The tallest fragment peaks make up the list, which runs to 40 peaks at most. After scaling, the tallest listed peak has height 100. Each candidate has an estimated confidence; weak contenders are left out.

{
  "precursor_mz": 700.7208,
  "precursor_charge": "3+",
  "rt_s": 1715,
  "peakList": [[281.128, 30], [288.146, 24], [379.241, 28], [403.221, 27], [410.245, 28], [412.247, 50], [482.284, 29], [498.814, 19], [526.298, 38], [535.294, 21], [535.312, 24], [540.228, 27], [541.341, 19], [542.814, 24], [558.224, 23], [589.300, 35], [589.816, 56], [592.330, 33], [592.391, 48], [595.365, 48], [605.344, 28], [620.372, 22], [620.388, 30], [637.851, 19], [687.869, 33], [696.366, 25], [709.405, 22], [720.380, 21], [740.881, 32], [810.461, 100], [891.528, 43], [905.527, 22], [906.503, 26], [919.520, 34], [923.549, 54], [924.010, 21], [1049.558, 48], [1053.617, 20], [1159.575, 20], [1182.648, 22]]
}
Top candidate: GRPVPIPGSGMQLTNIAHVR
Chance of being right: 0.90
Mods: none
Chemical formula: C91H154N30O25S
Cleavages seen: 9 of 19
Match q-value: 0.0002
Neutral mass: 2099.141 Da
Order taken from the database: G1-V4, P5-I6, P7-G10, A17-R20
Marked peaks: y7 = 810.461, y8 = 923.549, a6 = 592.391, y5 = 595.365, b11 = 1049.558, y9(2+) = 526.298, b12(2+) = 589.300, b14-NH3(2+) = 687.869, y14(2+) = 740.881, b6 = 620.388, y4 = 482.284, b4 = 410.245, y8-NH3 = 906.503, b14(2+) = 696.366, y8-H2O = 905.527, y6 = 709.405, y10 = 1182.648

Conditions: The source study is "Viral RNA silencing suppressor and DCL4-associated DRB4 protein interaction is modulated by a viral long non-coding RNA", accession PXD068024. Sample species: Nicotiana benthamiana. Sample details: material: leaf; treatment: TurboID-EYFP-p14 (bait); extract: streptavidin enrichment of biotinylated proteins; dose: 200 µM biotin; time: 40 h post-infiltration plus 6 h biotin; method: timsTOF Pro 2, DDA. Proteolysis was carried out with trypsin.